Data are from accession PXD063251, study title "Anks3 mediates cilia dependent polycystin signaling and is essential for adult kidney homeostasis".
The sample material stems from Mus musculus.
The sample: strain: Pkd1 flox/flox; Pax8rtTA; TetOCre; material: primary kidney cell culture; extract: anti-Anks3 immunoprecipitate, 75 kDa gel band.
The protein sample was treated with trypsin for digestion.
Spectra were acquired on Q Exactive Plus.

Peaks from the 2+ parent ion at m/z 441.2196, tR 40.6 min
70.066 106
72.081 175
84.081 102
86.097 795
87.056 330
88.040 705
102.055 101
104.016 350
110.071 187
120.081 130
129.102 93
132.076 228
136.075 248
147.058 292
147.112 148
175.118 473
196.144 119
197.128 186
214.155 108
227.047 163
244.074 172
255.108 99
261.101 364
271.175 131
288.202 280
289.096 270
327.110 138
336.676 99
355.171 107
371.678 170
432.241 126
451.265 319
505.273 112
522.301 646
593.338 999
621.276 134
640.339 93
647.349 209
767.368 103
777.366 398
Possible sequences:
1) NC(pam)AAYLR | 75%
Precursor neutral mass: 880.425 Da
Peaks accounted for:
| m/z | ion |
|---|---|
| 86.097 | imm(L/I) |
| 87.056 | a1 |
| 136.075 | imm(Y) |
| 175.118 | y1 |
| 261.101 | a2 |
| 271.175 | y2-NH3 |
| 288.202 | y2 |
| 289.096 | b2 |
| 451.265 | y3 |
| 505.273 | y4-NH3 |
| 522.301 | y4 |
| 593.338 | y5 |